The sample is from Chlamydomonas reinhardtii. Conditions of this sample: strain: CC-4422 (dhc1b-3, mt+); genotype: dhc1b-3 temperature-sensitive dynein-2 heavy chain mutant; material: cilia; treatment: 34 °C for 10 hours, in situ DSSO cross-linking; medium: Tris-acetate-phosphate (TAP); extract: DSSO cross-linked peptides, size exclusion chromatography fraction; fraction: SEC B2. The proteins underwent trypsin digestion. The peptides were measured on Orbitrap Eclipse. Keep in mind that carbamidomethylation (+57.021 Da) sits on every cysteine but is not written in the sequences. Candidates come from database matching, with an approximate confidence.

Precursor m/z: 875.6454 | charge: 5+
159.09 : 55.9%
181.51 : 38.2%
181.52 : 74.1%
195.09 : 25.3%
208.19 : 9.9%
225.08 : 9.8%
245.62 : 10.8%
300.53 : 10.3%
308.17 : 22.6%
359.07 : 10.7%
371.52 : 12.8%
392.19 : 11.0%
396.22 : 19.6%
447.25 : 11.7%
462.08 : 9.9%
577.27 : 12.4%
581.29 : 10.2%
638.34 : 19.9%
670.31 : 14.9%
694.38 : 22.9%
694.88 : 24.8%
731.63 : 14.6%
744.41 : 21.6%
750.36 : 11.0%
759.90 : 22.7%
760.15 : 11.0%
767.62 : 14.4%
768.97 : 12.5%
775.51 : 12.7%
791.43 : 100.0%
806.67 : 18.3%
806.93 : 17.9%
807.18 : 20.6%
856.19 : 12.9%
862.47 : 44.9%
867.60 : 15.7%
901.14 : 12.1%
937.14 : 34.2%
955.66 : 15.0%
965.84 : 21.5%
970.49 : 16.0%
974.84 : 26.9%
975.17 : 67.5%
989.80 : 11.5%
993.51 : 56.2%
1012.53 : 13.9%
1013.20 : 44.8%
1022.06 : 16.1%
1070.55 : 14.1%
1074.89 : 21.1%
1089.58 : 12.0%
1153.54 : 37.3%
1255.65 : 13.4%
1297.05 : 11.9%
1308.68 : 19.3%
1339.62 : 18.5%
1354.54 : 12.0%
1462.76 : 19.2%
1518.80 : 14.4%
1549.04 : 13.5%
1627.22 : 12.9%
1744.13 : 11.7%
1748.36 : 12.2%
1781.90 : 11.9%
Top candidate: GHLYSGVAPLHAALVSLNQLCAHVGDQLLWCMAPLSEAFK 90%
PTMs: only the fixed ones
Elemental formula: C197H305N53O54S3
Theoretical neutral mass: 4373.1912 Da
Precursor error: -0.1 ppm
Explained intensity: 43%
Bonds covered: 11 of 39
Taxon: Chlamydomonas reinhardtii
Observed mass: 4373.191 Da
Order not shown by the fragments: G1-H2, Y4-Q27, S36-K40
Annotation:
791.43: y7
975.17: b28^3 iso1
993.51: y9
159.09: imm(W)
862.47: y8
1153.54: y10
937.14: b27^3
974.84: b28^3
195.09: b2
694.38: y6
308.17: b3
396.22: y7^2
1339.62: y11
670.31: y11^2
1012.53: b29^3
577.27: y10^2
1748.36: b32-NH3^2
581.29: y5